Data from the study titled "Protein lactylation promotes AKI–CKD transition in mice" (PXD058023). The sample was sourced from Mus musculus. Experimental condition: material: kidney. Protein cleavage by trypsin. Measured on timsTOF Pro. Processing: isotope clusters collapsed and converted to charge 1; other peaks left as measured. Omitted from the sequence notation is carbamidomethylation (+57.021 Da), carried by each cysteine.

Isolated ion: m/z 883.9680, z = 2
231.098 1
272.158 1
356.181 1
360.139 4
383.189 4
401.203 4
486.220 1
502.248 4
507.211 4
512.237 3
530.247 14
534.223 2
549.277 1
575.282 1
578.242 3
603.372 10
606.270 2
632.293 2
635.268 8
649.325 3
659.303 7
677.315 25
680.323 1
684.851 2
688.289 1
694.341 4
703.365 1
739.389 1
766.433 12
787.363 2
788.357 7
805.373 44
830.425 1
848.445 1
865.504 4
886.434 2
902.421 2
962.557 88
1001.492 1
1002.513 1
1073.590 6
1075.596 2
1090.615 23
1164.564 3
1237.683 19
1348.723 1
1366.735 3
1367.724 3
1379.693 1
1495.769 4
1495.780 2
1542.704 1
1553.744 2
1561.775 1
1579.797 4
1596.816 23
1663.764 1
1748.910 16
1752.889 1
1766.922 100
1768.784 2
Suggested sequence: AVTEEFQPVYK[hydroxyisobutyryl]ELK (90%)
Formula: C82H127N17O26
Precursor mass error: +4.3 ppm
Matched intensity: 85%
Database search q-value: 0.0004
Taxon: Mus musculus
Specificity: one end was not made by the enzyme
Explained peaks: precursor 1766.922, y_7 962.557, b_7 805.373, b_6 677.315, y_8 1090.615, y_12 1596.816, y_9 1237.683, b_5 530.247, y_5 766.433, y_4 603.372, b_6-H2O 659.303, y_8-NH3 1073.590, int(TEE) 360.139, b_4-H2O 383.189, int(TEEF) 507.211, y_12-NH3 1579.797, y_11 1495.769, a_5 502.248, y_6 865.504, b_4 401.203, b_10 1164.564, y_10 1366.735, b_5-H2O 512.237, b_7-H2O 787.363, b_8 902.421, int(EEFQ) 534.223, b_3 272.158, y_11-H2O++ 739.389, int(PVYK[hydroxyisobutyryl]E) 703.365, y_13++ 848.445, b_9 1001.492, int(TE) 231.098, y_10-H2O 1348.723